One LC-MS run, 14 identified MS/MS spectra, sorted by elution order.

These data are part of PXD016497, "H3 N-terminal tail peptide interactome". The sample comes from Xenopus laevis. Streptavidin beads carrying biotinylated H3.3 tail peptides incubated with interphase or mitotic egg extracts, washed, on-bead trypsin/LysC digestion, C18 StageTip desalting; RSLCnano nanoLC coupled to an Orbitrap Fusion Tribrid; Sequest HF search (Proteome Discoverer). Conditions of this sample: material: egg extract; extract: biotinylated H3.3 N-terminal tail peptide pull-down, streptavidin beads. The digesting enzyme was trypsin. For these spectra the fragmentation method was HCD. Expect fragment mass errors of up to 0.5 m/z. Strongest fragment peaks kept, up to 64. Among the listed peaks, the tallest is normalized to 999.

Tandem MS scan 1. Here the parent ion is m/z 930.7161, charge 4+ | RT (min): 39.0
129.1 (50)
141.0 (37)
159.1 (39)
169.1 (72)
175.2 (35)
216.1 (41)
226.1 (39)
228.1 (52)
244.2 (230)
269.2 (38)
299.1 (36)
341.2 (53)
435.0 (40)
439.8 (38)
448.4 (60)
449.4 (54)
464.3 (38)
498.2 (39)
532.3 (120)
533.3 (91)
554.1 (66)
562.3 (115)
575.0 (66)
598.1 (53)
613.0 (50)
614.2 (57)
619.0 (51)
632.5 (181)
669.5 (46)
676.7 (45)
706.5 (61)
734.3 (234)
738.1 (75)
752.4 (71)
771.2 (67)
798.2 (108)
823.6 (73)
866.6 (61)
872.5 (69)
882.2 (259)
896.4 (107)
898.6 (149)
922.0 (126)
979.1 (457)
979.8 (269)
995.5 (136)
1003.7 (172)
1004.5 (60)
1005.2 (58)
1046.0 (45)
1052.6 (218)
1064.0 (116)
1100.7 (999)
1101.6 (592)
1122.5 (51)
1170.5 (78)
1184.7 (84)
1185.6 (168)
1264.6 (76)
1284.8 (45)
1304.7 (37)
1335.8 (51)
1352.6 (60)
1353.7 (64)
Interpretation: TSSKQPPAVVQASAPAPPPPAAVSDSGSSTSDYKPDPK [0.90]
Error: +0.7 ppm
Intensity explained: 39%
Backbone bonds with an ion: 10 of 37
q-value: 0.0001
Observed mass: 3718.835 Da
Matched peaks: 244.2 y2, 613.0 y11^2, 1003.7 y20^2, 1100.7 y22^2, 734.3 y22^3, 1184.7 y24^2, 532.3 b5, 896.4 b9, 995.5 b10, 498.2 b10^2, 562.3 b11^2, 598.1 b12^2, 1352.6 b14, 129.1 y1-18, 226.1 y2-18, 341.2 y3-18, 632.5 b13-18^2 or y12-18^2, 1353.7 b14 13C

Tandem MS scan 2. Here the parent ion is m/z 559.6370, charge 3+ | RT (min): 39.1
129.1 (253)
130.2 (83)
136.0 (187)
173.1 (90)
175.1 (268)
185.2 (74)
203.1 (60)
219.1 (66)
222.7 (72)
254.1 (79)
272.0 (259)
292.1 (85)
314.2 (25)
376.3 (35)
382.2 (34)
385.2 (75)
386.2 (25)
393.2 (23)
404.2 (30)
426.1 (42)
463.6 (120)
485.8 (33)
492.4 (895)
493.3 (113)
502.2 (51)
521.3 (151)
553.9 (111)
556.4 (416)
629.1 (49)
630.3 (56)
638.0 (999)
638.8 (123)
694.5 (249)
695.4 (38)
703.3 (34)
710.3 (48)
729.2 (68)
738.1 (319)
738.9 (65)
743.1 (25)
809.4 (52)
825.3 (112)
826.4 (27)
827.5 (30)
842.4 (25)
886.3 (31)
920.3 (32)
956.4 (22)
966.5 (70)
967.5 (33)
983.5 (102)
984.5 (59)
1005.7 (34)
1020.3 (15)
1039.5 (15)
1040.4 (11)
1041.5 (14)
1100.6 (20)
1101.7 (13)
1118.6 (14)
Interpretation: DSSLYKPALEELRR [0.99]
Error: -0.1 ppm
Intensity explained: 70%
Backbone bonds with an ion: 9 of 13
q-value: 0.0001
Observed mass: 1675.889 Da
Matched peaks: 175.1 y1, 222.7 y3^2, 886.3 y7, 983.5 y8, 492.4 y8^2, 556.4 y9^2, 638.0 y10^2, 694.5 y11^2, 463.6 y11^3, 738.1 y12^2, 521.3 y13^3, 203.1 b2, 314.2 y2-17, 966.5 y8-17, 185.2 b2-18, 272.0 b3-18, 385.2 b4-18, 553.9 p-18^3, 136.0 imm(Y), 386.2 b4-18 13C, 967.5 y8-17 13C, 984.5 y8 13C

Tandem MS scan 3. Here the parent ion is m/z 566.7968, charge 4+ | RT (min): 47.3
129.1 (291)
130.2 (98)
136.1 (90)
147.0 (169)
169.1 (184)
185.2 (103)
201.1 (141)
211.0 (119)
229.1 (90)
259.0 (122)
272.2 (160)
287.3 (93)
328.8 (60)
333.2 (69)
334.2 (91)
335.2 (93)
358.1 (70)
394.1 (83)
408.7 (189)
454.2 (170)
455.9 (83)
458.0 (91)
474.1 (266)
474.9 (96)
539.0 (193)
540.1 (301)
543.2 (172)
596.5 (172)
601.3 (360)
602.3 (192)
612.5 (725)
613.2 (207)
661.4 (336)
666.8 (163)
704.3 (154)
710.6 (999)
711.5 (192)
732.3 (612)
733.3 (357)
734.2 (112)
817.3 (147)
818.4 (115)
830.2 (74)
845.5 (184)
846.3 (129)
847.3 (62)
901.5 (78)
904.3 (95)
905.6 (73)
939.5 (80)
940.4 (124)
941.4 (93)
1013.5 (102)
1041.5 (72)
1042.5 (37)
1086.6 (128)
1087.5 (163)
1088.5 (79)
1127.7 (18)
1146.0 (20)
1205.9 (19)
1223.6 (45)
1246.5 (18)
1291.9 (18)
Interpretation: ARPEFMLPVHFYGRVESTK [0.99]
Error: +0.4 ppm
Intensity explained: 53%
Backbone bonds with an ion: 9 of 18
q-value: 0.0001
Observed mass: 2263.158 Da
Matched peaks: 147.0 y1, 335.2 y3, 939.5 y8, 1086.6 y9, 1223.6 y10, 612.5 y10^2, 408.7 y10^3, 710.6 y12^2, 474.1 y12^3, 454.2 b4, 601.3 b5, 732.3 b6, 845.5 b7, 1041.5 b9, 129.1 y1-18, 211.0 b2-17, 704.3 a6, 817.3 a7, 136.1 imm(Y), 733.3 b6 13C, 846.3 b7 13C, 1042.5 b9 13C

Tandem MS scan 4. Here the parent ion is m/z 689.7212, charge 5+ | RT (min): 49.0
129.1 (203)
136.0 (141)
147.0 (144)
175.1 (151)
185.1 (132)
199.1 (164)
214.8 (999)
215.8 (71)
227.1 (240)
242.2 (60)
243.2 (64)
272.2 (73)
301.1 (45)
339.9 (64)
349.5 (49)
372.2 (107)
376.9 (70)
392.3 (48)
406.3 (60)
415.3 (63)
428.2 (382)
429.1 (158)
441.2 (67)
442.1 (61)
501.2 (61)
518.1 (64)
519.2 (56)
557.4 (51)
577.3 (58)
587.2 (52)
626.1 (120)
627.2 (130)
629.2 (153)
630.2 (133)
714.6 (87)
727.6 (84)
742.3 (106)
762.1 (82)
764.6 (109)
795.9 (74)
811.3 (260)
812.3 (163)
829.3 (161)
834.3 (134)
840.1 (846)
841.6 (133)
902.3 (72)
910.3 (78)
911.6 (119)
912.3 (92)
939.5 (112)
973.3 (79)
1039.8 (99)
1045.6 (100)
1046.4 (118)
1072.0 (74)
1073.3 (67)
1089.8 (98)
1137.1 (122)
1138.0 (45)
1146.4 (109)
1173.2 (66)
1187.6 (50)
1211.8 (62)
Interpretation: AYHEQLSVPEITNACFEYSNQM(ox)VKCDPRR [0.90]
Error: -0.0 ppm
Intensity explained: 53%
Backbone bonds with an ion: 12 of 28
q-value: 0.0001
Observed mass: 3443.570 Da
Matched peaks: 175.1 y1, 428.2 y3, 214.8 y3^2, 272.2 y4^2, 1089.8 y18^2, 1146.4 y19^2, 764.6 y19^3, 840.1 y21^3, 939.5 y24^3, 372.2 b3, 501.2 b4, 629.2 b5, 742.3 b6, 829.3 b7, 415.3 b7^2, 902.3 b16^2, 1137.1 y19-18^2, 811.3 b7-18, 910.3 b8-18, 136.0 imm(Y), 812.3 b7-18 13C

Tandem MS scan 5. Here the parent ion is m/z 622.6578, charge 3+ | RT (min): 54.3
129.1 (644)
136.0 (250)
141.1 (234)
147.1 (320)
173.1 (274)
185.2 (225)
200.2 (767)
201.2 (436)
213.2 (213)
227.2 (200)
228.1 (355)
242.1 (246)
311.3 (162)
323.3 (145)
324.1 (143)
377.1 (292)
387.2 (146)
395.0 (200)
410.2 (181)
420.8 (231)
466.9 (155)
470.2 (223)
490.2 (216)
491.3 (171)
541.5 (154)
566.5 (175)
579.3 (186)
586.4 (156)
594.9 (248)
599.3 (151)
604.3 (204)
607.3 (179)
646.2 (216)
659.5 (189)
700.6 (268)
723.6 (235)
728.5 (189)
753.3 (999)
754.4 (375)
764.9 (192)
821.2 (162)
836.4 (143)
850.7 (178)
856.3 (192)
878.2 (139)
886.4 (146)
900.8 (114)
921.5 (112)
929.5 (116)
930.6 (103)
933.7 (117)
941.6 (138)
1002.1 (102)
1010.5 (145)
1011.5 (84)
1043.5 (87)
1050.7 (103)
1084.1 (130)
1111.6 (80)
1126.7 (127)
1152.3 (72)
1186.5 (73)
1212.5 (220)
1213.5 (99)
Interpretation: NLTVILSDASVPGEGEHK [0.90]
Error: -0.8 ppm
Intensity explained: 39%
Backbone bonds with an ion: 7 of 17
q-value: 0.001
Observed mass: 1864.952 Da
Matched peaks: 147.1 y1, 470.2 y4, 599.3 y5, 753.3 y7, 377.1 y7^2, 1010.5 y10, 1212.5 y12, 607.3 y12^2, 228.1 b2, 856.3 b8, 129.1 y1-18, 410.2 b4-18, 200.2 a2, 754.4 y7 13C, 1011.5 y10 13C, 1213.5 y12 13C

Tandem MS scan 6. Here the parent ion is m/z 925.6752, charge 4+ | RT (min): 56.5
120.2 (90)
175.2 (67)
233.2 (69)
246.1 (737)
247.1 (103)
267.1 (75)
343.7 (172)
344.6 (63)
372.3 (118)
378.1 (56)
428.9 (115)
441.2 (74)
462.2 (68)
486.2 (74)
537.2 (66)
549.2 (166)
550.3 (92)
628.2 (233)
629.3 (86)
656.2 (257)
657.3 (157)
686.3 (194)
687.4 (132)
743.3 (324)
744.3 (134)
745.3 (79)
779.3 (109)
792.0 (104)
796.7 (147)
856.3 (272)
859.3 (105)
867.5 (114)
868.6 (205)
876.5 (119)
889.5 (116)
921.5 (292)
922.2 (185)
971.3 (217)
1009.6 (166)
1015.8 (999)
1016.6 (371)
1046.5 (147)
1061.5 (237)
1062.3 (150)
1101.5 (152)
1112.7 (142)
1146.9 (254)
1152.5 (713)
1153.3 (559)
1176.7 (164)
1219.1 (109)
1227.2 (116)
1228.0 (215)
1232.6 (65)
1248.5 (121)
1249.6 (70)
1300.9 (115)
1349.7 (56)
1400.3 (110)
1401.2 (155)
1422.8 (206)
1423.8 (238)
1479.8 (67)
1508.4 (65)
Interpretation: FLEEHPGGEEVLREQAGGDATETFEDIGHSTDAR [0.90]
Error: -0.1 ppm
Intensity explained: 51%
Backbone bonds with an ion: 14 of 33
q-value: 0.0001
Observed mass: 3698.672 Da
Matched peaks: 175.2 y1, 246.1 y2, 462.2 y4, 549.2 y5, 686.3 y6, 343.7 y6^2, 743.3 y7, 856.3 y8, 428.9 y8^2, 971.3 y9, 486.2 y9^2, 859.3 y24^3, 1015.8 y29^3, 656.2 b5, 1061.5 b20^2, 1176.7 b22^2, 1227.2 b23^2, 1300.9 b24^2, 1422.8 b26^2, 1152.5 b32^3, 233.2 a2, 372.3 y7^2 or b3-18, 921.5 p-18^4, 744.3 y7 13C

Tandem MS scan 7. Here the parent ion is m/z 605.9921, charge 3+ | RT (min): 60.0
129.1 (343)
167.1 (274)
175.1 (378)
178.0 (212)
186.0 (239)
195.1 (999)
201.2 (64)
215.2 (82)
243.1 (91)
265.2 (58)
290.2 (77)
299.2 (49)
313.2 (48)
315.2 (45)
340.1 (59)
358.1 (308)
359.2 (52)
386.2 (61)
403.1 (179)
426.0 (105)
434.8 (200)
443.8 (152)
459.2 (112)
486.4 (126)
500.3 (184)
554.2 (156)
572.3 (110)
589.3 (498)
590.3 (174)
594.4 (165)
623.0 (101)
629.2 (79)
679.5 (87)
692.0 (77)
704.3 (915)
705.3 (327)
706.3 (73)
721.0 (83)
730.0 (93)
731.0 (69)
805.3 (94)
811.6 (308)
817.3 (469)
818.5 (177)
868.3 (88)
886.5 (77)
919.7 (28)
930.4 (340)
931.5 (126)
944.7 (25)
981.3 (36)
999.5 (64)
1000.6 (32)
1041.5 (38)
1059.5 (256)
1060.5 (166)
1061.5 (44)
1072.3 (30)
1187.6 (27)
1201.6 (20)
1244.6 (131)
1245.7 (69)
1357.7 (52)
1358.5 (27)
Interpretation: GHYTIGKELIDSVLDR [0.99]
Error: +1.0 ppm
Intensity explained: 83%
Backbone bonds with an ion: 13 of 15
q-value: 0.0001
Observed mass: 1814.954 Da
Matched peaks: 175.1 y1, 290.2 y2, 403.1 y3, 589.3 y5, 704.3 y6, 817.3 y7, 930.4 y8, 1059.5 y9, 1187.6 y10, 594.4 y10^2, 1244.6 y11, 623.0 y11^2, 1357.7 y12, 679.5 y12^2, 730.0 y13^2, 811.6 y14^2, 195.1 b2, 358.1 b3, 459.2 b4, 629.2 b6, 315.2 b6^2, 886.5 b8, 443.8 b8^2, 999.5 b9, 500.3 b9^2, 386.2 y3-17, 1041.5 y9-18, 721.0 y13-18^2, 178.0 b2-17, 340.1 b3-18, 554.2 b5-18, 868.3 b8-18, 434.8 b8-18^2, 167.1 a2, 572.3 b5 or y5-17, 359.2 b3 13C, 590.3 y5 13C, 705.3 y6 13C, 818.5 y7 13C, 931.5 y8 13C, 1000.6 b9 13C, 1060.5 y9 13C, 1245.7 y11 13C, 1358.5 y12 13C

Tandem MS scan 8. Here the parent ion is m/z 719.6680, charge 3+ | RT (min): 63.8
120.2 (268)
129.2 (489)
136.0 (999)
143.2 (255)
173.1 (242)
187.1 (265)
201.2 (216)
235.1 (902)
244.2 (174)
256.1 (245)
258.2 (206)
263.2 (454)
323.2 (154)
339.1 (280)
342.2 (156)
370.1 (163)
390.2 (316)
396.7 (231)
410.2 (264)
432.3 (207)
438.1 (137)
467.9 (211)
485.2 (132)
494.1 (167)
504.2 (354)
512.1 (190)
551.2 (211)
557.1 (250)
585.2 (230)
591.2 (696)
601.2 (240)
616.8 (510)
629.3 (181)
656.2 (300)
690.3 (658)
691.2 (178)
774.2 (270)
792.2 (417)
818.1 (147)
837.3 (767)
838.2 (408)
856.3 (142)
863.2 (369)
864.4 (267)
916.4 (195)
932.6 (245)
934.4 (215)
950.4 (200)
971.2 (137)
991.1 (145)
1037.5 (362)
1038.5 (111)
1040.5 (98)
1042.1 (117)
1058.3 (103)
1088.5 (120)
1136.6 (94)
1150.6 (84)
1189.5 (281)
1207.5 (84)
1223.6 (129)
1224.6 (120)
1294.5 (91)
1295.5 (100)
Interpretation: YVASGDAGAAAGESLFVSNHAY [0.99]
Error: +0.5 ppm
Intensity explained: 52%
Backbone bonds with an ion: 11 of 21
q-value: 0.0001
Observed mass: 2155.982 Da
Matched peaks: 390.2 y3, 504.2 y4, 591.2 y5, 690.3 y6, 837.3 y7, 950.4 y8, 1037.5 y9, 1223.6 y11, 1294.5 y12, 263.2 b2, 792.2 b9, 863.2 b10, 934.4 b11, 467.9 b11^2, 1207.5 b14, 916.4 b11-18, 1189.5 b14-18, 235.1 a2 or y2-18, 120.2 imm(F), 136.0 imm(Y), 691.2 y6 13C, 838.2 y7 13C, 1038.5 y9 13C, 1224.6 y11 13C

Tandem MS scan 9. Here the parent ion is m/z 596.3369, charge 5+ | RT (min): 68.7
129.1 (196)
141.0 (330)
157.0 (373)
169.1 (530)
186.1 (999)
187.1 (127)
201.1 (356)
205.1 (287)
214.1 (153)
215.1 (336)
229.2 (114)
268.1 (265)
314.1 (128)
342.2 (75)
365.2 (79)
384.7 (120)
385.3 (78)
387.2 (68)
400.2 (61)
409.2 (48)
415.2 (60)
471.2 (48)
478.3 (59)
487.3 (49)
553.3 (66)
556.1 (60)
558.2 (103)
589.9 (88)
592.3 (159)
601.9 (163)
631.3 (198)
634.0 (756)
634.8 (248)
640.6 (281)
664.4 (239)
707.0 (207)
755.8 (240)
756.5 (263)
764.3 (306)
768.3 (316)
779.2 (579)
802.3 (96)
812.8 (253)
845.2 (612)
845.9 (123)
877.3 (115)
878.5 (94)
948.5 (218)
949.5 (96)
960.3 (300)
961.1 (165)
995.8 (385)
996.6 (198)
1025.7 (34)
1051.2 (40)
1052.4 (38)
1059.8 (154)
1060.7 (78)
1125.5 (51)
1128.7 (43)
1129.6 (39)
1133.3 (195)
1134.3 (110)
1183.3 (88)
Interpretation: NVTMPAVFKAPIRPDIVNFVHTNLRK [0.90]
Error: -0.1 ppm
Intensity explained: 38%
Backbone bonds with an ion: 10 of 25
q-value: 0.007
Observed mass: 2976.648 Da
Matched peaks: 631.3 y5, 768.3 y6, 384.7 y6^2, 1128.7 y9, 960.3 y16^2, 640.6 y16^3, 995.8 y17^2, 664.4 y17^3, 1059.8 y18^2, 707.0 y18^3, 1133.3 y19^2, 755.8 y19^3, 812.8 y21^3, 845.2 y22^3, 214.1 b2, 129.1 y1-18, 186.1 a2

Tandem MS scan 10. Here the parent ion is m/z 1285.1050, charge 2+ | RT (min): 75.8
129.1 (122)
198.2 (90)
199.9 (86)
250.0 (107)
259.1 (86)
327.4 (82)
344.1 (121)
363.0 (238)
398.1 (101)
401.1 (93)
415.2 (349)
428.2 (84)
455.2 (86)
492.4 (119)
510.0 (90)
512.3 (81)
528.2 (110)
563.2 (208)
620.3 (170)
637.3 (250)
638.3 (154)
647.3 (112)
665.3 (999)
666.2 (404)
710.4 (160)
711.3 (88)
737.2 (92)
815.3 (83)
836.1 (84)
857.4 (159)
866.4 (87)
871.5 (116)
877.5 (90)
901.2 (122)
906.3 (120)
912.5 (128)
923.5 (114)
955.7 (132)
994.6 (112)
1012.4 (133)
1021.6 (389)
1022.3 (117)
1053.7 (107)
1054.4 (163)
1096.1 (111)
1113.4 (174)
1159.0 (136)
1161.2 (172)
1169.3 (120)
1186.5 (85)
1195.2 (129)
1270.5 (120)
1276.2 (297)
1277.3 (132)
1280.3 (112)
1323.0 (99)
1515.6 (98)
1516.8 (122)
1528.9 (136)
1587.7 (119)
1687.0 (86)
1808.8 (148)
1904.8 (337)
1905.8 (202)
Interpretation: SGAQAIHPGYGFLSENTEFAELCK [0.99]
Error: -0.0 ppm
Intensity explained: 51%
Backbone bonds with an ion: 11 of 23
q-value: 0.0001
Observed mass: 2568.195 Da
Matched peaks: 250.0 y2, 563.2 y5, 710.4 y6, 1054.4 y9, 1270.5 y11, 1587.7 y14, 1904.8 y17, 1021.6 y18^2, 344.1 b4, 415.2 b5, 528.2 b6, 665.3 b7, 1186.5 b12, 1515.6 b15, 129.1 y1-18, 198.2 b3-18, 398.1 b5-17, 647.3 b7-18, 637.3 a7, 1276.2 p-18^2, 666.2 b7 13C, 711.3 y6 13C, 1905.8 y17 13C

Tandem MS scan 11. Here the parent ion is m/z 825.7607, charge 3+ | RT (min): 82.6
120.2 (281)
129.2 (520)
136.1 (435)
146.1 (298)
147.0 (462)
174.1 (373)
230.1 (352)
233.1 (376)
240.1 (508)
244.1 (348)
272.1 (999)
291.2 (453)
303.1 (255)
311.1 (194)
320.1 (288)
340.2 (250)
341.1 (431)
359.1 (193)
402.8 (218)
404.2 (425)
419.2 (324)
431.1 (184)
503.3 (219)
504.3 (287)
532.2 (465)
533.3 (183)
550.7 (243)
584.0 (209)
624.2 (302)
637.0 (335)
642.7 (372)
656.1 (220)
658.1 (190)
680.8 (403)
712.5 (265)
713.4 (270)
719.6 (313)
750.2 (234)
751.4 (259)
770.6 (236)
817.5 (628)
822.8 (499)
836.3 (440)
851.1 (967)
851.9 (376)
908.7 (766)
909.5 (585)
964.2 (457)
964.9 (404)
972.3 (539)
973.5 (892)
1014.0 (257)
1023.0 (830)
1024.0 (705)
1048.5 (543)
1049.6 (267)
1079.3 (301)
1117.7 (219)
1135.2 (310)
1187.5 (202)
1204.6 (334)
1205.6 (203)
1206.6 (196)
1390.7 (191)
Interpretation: (ac)-MEQTQDGGNLSGVHHIILVLSGK [0.99]
Error: +0.6 ppm
Intensity explained: 38%
Backbone bonds with an ion: 13 of 22
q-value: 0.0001
Observed mass: 2474.260 Da
Matched peaks: 147.0 y1, 291.2 y3, 404.2 y4, 503.3 y5, 637.0 y12^2, 822.8 y16^2, 851.1 y17^2, 908.7 y18^2, 972.3 y19^2, 1023.0 y20^2, 174.1 b1, 303.1 b2, 431.1 b3, 532.2 b4, 817.5 b15^2, 129.2 y1-18, 712.5 y7-17, 1014.0 y20-18^2, 504.3 a4, 146.1 a1 or y3^2, 533.3 b4 13C

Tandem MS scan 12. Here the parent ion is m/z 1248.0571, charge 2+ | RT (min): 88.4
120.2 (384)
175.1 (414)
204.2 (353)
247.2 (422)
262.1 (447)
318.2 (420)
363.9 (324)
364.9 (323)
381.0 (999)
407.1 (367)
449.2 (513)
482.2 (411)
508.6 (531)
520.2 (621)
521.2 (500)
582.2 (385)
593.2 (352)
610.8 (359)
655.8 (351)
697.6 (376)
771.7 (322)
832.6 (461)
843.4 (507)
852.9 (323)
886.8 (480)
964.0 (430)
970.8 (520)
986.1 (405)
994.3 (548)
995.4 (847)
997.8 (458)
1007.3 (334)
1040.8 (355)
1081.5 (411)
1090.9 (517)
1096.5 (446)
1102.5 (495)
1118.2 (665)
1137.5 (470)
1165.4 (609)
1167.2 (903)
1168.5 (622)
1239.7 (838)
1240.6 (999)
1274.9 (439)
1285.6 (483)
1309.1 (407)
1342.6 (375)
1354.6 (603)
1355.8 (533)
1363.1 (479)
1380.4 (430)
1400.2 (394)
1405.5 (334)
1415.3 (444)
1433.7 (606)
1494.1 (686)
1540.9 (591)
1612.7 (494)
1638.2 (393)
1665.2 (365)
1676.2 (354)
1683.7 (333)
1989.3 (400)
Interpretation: GFGFVTFENVDDAKDAMMAMNGK [0.90]
Error: +1.2 ppm
Intensity explained: 15%
Backbone bonds with an ion: 8 of 22
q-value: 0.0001
Observed mass: 2494.100 Da
Matched peaks: 204.2 y2, 318.2 y3, 449.2 y4, 520.2 y5, 1096.5 y10, 1167.2 y11, 994.3 y18^2, 262.1 b3, 120.2 imm(F)

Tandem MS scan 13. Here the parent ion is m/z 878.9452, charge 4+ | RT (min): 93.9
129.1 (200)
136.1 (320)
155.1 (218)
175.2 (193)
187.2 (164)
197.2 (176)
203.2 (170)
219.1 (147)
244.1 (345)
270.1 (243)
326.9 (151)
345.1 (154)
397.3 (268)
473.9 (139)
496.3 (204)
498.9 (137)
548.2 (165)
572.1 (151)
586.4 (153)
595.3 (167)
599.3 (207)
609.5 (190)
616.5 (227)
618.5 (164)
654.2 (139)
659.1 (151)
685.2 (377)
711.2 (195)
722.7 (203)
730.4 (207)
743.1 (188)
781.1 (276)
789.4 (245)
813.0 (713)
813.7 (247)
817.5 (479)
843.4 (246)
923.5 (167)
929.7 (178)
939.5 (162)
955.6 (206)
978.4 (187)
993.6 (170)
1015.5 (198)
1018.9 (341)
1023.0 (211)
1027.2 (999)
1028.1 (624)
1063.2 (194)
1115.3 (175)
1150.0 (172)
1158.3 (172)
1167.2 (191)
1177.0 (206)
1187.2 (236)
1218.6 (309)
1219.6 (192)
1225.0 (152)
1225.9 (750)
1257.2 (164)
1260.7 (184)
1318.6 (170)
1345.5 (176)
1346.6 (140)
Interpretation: ITFSGEGDQEPGLEPGDIIIVLDQKDHSVFTR [0.90]
Error: +1.3 ppm
Intensity explained: 27%
Backbone bonds with an ion: 6 of 31
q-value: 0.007
Observed mass: 3511.752 Da
Matched peaks: 175.2 y1, 1345.5 y11, 1027.2 y18^2, 685.2 y18^3, 1177.0 y21^2, 817.5 y22^3, 1218.6 b12, 843.4 y7-18, 197.2 b2-18, 789.4 b8-18, 187.2 a2, 978.4 b19^2 or y17^2, 1219.6 b12 13C, 1346.6 y11 13C

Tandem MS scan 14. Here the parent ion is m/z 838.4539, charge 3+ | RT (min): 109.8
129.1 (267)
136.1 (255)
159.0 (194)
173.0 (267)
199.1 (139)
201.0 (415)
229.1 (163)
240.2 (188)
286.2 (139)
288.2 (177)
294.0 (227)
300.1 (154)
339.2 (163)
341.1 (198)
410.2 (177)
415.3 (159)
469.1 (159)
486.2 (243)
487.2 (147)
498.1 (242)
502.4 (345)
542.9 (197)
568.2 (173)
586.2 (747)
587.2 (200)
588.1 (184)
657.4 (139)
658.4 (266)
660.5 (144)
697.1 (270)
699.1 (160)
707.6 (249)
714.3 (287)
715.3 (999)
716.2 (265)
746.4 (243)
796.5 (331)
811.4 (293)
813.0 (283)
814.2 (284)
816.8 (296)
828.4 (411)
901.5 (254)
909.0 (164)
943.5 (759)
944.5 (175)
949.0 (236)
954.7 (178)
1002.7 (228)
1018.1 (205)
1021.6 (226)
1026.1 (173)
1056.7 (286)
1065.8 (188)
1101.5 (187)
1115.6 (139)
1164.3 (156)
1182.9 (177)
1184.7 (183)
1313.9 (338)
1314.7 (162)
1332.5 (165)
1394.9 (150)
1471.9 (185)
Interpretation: TVSAAGVTVEDAVEQIDIGGVTLLR [0.99]
Error: +0.6 ppm
Intensity explained: 45%
Backbone bonds with an ion: 11 of 24
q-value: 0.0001
Observed mass: 2512.340 Da
Matched peaks: 502.4 y4, 658.4 y6, 715.3 y7, 828.4 y8, 943.5 y9, 1056.7 y10, 1184.7 y11, 1313.9 y12, 657.4 y12^2, 201.0 b2, 586.2 b7, 1101.5 b12, 811.4 y8-17, 341.1 b4-18, 469.1 b6-18, 568.2 b7-18, 173.0 a2, 288.2 y2 or b3, 587.2 b7 13C, 716.2 y7 13C, 944.5 y9 13C, 1314.7 y12 13C